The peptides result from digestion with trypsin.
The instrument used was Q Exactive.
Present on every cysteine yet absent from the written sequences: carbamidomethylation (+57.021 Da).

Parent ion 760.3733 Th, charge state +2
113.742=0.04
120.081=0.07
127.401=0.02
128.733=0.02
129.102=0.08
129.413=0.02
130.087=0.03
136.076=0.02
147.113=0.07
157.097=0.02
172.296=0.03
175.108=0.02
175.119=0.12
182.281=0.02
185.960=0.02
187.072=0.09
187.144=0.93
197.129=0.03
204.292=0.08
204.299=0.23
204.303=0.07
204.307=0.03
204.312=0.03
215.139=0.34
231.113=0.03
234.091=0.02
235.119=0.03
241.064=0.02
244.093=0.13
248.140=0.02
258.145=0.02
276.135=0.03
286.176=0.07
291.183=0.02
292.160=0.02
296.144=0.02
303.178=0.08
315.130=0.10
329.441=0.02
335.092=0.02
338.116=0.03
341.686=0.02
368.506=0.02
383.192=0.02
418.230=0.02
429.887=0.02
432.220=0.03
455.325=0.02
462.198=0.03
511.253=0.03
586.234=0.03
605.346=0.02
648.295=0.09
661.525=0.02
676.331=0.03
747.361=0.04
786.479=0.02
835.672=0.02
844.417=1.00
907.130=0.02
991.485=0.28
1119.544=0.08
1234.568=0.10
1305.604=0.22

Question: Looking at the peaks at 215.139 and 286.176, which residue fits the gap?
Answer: Subtraction gives 71.037, which matches the residue mass of alanine (A) (71.037).

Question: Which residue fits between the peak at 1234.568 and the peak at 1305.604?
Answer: A difference of 71.036 is observed; it matches alanine (A), residue mass 71.037.

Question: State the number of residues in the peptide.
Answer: Number of residues: 14.

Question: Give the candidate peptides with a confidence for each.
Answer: TIADQFPVSEEGAR
Confidence in the match: 99%

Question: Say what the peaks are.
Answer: 175.119: y1+ | 303.178: y3+ | 432.220: y4+ | 648.295: y6+ | 747.361: y7+ | 844.417: y8+ | 991.485: y9+ | 1119.544: y10+ | 1234.568: y11+ | 1305.604: y12+ | 215.139: b2+ | 286.176: b3+ | 676.331: b6+ | 197.129: b2-H2O+ | 383.192: b4-H2O+ | 511.253: b5-H2O+ | 187.144: a2+ | 187.072: internal AD | 244.093: internal DQ | 248.140: internal QF-CO | 276.135: internal QF | 315.130: internal ADQ | 462.198: internal ADQF | 120.081: F immonium